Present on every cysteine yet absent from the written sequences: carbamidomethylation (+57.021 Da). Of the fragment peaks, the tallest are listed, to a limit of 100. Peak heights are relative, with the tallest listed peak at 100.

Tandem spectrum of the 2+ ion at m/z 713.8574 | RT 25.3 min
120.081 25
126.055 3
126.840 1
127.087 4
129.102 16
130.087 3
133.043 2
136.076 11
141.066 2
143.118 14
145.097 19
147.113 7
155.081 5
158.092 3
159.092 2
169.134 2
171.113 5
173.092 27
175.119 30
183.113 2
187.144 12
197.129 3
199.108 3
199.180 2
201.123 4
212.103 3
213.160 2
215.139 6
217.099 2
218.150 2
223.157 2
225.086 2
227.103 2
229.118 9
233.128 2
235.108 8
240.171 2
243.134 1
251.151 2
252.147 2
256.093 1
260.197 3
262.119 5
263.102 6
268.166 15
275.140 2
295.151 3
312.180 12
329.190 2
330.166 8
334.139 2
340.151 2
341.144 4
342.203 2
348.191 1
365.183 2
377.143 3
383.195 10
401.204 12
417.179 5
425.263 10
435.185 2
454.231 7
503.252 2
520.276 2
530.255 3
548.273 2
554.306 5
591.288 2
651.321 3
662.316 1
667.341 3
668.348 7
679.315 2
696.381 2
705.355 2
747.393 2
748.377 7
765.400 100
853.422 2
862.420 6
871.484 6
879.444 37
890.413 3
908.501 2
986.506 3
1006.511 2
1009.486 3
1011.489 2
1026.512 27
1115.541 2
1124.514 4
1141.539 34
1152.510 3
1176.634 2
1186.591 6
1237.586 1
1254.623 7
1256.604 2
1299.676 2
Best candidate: ATIDFNPNEIHR
Confidence: secure
Error: +0.1 ppm
Backbone bonds with an ion: 10 of 11
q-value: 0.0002
Residues whose order the peaks leave open: A1-T2
Identified fragments:
ion	m/z
imm. F	120.081
a2	145.097
b2-H2O	155.081
y1-NH3	158.092
b2	173.092
y1	175.119
TI-CO internal	187.144
TI-H2O internal	197.129
ID-CO internal	201.123
NP internal	212.103
TI internal	215.139
IH-CO internal	223.157
ID internal	229.118
DF-CO internal	235.108
EI internal	243.134
IH internal	251.151
FN internal	262.119
DF internal	263.102
b3-H2O	268.166
y2-NH3	295.151
y2	312.180
TID internal	330.166
PNE internal	341.144
DFN internal	377.143
b4-H2O	383.195
b4	401.204
y3	425.263
PNEI internal	454.231
a5	520.276
b5	548.273
y4	554.306
PNEIH internal	591.288
y5-NH3	651.321
b6	662.316
y5	668.348
y6-H2O	747.393
y6-NH3	748.377
y6	765.400
y7-NH3	862.420
y7	879.444
y8-NH3	1009.486
y8	1026.512
b10	1115.541
y9-NH3	1124.514
y9	1141.539
y10	1254.623

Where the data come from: Enzyme used for proteolysis: trypsin. Acquisition details: instrument Q Exactive HF, fragmentation HCD.